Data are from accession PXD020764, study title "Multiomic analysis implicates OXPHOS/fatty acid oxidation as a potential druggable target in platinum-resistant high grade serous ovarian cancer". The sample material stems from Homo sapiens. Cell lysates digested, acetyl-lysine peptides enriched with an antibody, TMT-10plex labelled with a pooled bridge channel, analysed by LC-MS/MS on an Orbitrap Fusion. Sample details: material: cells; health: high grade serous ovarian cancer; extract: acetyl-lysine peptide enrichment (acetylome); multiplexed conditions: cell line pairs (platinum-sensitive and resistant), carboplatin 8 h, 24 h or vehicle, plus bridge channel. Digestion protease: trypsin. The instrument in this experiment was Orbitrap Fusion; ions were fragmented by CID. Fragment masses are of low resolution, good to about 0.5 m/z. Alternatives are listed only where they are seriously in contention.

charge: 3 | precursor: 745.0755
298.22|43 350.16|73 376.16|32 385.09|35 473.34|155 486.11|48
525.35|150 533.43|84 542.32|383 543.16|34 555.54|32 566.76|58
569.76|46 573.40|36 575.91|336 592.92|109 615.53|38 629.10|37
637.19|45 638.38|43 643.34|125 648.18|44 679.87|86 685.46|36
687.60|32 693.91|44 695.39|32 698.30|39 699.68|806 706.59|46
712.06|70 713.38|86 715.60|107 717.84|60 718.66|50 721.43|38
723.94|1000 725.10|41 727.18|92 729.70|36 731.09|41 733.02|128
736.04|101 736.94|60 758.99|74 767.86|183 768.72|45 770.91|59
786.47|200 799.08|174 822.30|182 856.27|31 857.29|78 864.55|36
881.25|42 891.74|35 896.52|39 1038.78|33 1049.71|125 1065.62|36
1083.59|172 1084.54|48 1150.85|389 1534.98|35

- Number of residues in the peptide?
  It contains 17 residues.

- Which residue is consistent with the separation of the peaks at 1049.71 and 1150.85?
  The residue mass of threonine (T) is 101.05, which matches the gap of 101.14.

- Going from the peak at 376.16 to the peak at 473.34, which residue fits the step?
  Observed 97.18, residue mass 97.05, matched to proline (P).

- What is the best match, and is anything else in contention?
  [TMT6plex]-TSSAFVGK[Acetyl]TPEASPEPK[TMT6plex]
P(correct): 99%

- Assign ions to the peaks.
  376.16 y1
473.34 y2
525.35 b8²⁺
533.43 y8-H2O²⁺
542.32 y8²⁺
575.91 b9²⁺
592.92 y9²⁺
679.87 b11-H2O²⁺
699.68 y4
706.59 y11²⁺
715.60 b12-H2O²⁺
723.94 b12²⁺
767.86 b13²⁺
786.47 y5
822.30 b6
881.25 b15²⁺
1049.71 b8
1065.62 y8-H2O
1083.59 y8
1084.54 y8 13C
1150.85 b9
1534.98 b13

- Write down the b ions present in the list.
  b6, b8, b9, b12, b13 and b15.

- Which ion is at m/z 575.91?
  m/z: 575.91 | Ion: b9²⁺ | Description: the first 9 residues (TSSAFVGKT), charge 2+